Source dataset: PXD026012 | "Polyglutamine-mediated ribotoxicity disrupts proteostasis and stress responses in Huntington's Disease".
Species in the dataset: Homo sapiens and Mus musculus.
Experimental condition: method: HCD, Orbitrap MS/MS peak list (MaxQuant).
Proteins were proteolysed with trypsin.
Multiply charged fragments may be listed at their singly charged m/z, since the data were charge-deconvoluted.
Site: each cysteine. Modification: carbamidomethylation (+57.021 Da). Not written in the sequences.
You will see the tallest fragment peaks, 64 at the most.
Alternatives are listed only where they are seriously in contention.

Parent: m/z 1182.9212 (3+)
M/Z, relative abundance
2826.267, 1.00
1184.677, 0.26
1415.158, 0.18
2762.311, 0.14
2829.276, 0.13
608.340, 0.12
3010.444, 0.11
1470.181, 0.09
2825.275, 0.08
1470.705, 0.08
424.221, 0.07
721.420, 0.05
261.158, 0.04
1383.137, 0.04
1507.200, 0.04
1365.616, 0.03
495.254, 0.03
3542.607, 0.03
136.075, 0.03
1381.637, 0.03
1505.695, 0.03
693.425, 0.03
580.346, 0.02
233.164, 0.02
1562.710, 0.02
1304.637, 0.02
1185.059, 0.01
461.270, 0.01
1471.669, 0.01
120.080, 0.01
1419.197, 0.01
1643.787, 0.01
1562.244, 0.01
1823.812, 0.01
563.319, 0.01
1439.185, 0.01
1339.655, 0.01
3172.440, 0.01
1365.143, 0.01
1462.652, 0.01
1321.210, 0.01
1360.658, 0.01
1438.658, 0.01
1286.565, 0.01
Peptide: LFYLALPPTVYEAVTKNIQETCM(ox)SQTGWNR
How sure: 60%
Fragment matches: y24 2826.267; y24-CH4SO 2762.311; b5 608.340; y26 3010.444; y25++ 1470.181; b3 424.221; b6 721.420; b2 261.158; int FYLA 495.254; Y immonium 136.075; y26++ 1505.695; a6 693.425; a5 580.346; a2 233.164; int YLAL 461.270; F immonium 120.080; y28++ 1643.787; y27++ 1562.244; y23++ 1365.143